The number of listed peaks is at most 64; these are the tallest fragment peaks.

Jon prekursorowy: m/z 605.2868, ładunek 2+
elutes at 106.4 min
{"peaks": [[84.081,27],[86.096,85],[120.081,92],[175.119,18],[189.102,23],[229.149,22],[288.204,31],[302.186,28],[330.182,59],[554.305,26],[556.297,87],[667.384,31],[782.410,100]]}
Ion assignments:
| m/z | ion |
|---|---|
| 175.119 | y1 +R |
| 288.204 | y2 +L |
| 554.305 | y4 +HE |
| 667.384 | y5 +L |
| 782.410 | y6 +D |
| 330.182 | b3-98 |
| 556.297 | precursor-98(2+) |
| 86.096 | immonium L/I |
| 120.081 | immonium F |
Best candidate: S[Phospho]FIDLHELR
Posterior probability: 99%
Theoretical neutral mass: 1208.5591 Da | Precursor mass error: -0.0 ppm | Intensity explained: 84% | Bond coverage: 5 of 8 | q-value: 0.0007 | From protein: CRC domain-containing protein (CELE_ZK287.1, Q23460) | Protein's organism: Caenorhabditis elegans | Precursor neutral mass: 1208.559 Da

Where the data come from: Sample origin: Caenorhabditis elegans. Recorded for this sample: material: whole animals, neuronal proteins labelled by TurboID; genotype: pan-neuronal pkc-1(A160E) gain of function; pan-neuronal TurboID; time: young adult; extract: streptavidin-enriched proteins, phosphopeptides. Digestion enzyme: trypsin. Run on Q Exactive HF, fragmented with HCD.